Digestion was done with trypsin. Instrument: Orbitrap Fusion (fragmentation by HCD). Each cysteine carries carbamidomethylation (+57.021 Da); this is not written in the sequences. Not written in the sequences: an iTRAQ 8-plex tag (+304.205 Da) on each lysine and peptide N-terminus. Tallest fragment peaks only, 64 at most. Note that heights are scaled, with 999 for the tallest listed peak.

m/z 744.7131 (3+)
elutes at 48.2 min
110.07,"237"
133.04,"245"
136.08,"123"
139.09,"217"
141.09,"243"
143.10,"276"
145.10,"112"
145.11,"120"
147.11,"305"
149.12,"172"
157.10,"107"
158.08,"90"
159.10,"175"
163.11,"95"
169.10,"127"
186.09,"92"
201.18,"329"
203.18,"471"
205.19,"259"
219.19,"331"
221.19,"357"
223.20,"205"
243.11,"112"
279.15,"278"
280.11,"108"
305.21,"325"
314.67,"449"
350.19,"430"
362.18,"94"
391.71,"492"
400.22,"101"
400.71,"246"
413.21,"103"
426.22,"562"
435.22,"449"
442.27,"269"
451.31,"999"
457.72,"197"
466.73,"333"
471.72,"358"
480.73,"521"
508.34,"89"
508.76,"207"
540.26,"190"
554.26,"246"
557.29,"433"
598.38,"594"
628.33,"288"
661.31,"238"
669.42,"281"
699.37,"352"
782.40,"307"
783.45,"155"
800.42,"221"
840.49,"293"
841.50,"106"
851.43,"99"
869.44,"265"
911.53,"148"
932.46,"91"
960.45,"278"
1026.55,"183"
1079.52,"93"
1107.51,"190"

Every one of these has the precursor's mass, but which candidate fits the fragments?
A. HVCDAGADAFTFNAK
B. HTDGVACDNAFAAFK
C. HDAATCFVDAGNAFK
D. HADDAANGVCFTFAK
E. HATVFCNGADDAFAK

The peptide is HDAATCFVDAGNAFK (C).

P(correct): 99%
Peak identities:
110.07 → H immonium
133.04 → C(cam) immonium
186.09 → int NA
243.11 → int AGN
279.15 → b2 2+
314.67 → b3 2+
350.19 → b4 2+
391.71 → b5-H2O 2+
400.71 → b5 2+
442.27 → b1
451.31 → y1
471.72 → b6-H2O 2+
480.73 → b6 2+
554.26 → b7 2+
557.29 → b2
598.38 → y2
628.33 → b3
661.31 → b9 2+
669.42 → y3
699.37 → b4
782.40 → b5-H2O
800.42 → b5
840.49 → y5
911.53 → y6
960.45 → b6
1026.55 → y7
1079.52 → a7
1107.51 → b7